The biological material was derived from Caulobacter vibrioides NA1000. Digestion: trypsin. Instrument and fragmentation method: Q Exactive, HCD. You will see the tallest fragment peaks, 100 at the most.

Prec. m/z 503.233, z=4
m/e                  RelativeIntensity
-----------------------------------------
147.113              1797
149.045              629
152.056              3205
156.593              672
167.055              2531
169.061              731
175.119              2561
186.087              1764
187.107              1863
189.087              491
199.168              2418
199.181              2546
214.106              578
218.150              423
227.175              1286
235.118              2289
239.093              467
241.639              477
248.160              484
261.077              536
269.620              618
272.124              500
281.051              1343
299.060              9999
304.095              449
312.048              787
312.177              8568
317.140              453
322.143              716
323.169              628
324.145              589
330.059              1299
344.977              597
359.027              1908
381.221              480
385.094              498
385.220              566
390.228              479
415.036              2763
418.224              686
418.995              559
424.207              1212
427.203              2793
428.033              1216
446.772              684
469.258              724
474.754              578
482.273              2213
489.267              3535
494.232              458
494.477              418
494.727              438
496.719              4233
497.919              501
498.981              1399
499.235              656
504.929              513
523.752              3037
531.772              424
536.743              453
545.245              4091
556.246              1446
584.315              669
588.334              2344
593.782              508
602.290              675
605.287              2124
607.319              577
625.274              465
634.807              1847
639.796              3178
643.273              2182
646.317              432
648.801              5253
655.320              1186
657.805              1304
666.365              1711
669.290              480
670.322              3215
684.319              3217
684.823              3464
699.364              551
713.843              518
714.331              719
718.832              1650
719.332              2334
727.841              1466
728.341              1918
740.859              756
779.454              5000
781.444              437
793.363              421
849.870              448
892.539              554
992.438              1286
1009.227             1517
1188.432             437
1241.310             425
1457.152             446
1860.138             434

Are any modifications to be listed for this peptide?
No modifications to list.

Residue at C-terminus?
That is arginine (R).

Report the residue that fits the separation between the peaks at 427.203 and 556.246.
Gap 129.043: glutamate (E), residue mass 129.043.

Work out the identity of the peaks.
{"175.119": "y1", "312.177": "y2", "156.593": "y2++", "427.203": "y3", "214.106": "y3++", "556.246": "y4", "186.087": "y4+++", "643.273": "y5", "322.143": "y5++", "523.752": "b9++", "605.287": "b10++", "648.801": "b11++", "684.319": "b12++", "727.841": "b13++", "849.870": "b15++", "269.620": "y4-H2O++", "625.274": "y5-H2O", "639.796": "b11-H2O++", "718.832": "b13-H2O++", "719.332": "b13-NH3++", "498.981": "parent-NH3++++", "499.235": "parent-NH3++++ M+1", "684.823": "b12++ M+1", "728.341": "b13++ M+1"}

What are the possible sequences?
SRLMASERDYSASEDHR, firm

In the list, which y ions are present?
y1, y2, y3, y4 and y5.